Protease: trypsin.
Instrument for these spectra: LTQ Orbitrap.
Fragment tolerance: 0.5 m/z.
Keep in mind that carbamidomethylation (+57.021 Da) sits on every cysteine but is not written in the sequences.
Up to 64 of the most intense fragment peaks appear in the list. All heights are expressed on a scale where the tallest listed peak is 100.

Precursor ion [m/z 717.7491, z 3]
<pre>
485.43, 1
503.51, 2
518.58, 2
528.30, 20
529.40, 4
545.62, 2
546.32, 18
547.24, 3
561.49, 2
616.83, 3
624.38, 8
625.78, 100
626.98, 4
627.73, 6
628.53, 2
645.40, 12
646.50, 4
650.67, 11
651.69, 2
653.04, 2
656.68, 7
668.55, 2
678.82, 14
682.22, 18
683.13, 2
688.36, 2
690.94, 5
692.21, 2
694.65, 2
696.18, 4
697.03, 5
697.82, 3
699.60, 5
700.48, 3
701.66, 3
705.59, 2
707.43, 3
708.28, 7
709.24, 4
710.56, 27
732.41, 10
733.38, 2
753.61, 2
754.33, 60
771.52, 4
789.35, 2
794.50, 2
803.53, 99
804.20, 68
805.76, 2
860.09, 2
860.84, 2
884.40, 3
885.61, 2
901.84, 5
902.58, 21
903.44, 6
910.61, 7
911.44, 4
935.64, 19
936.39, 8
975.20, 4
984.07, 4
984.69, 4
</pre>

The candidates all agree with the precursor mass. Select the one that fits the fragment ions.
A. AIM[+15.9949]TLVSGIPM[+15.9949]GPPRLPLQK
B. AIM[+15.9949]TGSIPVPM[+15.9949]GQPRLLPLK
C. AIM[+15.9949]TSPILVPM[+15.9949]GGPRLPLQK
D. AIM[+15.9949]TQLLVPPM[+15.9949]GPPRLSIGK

Answer A: AIM[+15.9949]TLVSGIPM[+15.9949]GPPRLPLQK.

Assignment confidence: 99%
Annotation: 528.30 [b5-H2O], 529.40 [b5-H2O M+1], 546.32 [b5], 547.24 [b5 M+1], 625.78 [y11++], 645.40 [b6], 646.50 [b6 M+1], 682.22 [y12++], 710.56 [y13++], 732.41 [b7], 733.38 [b7 M+1], 754.33 [y14++ or y6], 789.35 [b8], 803.53 [y15++], 902.58 [b9], 903.44 [b9 M+1], 910.61 [y17++], 984.07 [y18++]